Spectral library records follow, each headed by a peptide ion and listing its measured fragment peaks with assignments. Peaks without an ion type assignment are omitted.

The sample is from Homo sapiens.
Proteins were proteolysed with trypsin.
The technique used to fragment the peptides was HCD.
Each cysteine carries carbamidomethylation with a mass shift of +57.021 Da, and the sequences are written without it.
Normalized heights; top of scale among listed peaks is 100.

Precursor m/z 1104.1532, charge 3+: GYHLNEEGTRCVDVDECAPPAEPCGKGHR
251.150;5[internal HL] 298.140;4[internal PAE] 340.140;14[b(3)-H2O] 358.151;39[b(3)] 369.199;5[y(3)]
395.193;13[internal PPAE] 406.201;4[y(7) 2+] 471.235;11[b(4)] 554.769;16[y(10) 2+] 585.281;6[b(5)]
594.288;4[y(11)-H2O 2+] 603.296;100[y(11) 2+] 638.813;5[y(12) 2+] 714.321;5[b(6)] 766.330;12[b(13) 2+]
794.372;5[y(7)-NH3] 811.399;51[y(7)] 815.868;6[b(14) 2+] 843.360;5[b(7)] 873.381;16[b(15) 2+]
929.397;4[b(16)-NH3 2+] 937.905;12[b(16) 2+] 940.440;10[y(8)] 1008.919;7[b(17)-H2O 2+] 1011.479;10[y(9)]
1017.919;13[b(17) 2+] 1044.432;4[b(18)-H2O 2+] 1053.437;17[b(18) 2+] 1108.531;43[y(10)] 1187.566;4[y(11)-H2O]
1188.563;6[y(11)-NH3] 1205.585;94[y(11)] 1234.550;5[y(22) 2+] 1276.618;13[y(12)] 1299.567;7[b(11)-H2O]
1363.592;4[y(24) 2+] 1420.613;14[y(25) 2+] 1436.639;7[y(13)] 1477.147;9[y(26) 2+] 1531.657;10[b(13)]
1565.689;10[y(14)] 1630.724;4[b(14)] 1745.769;9[b(15)] 1779.783;4[y(16)] 1874.812;4[b(16)]
2105.877;22[b(18)]
Reliability: 0.99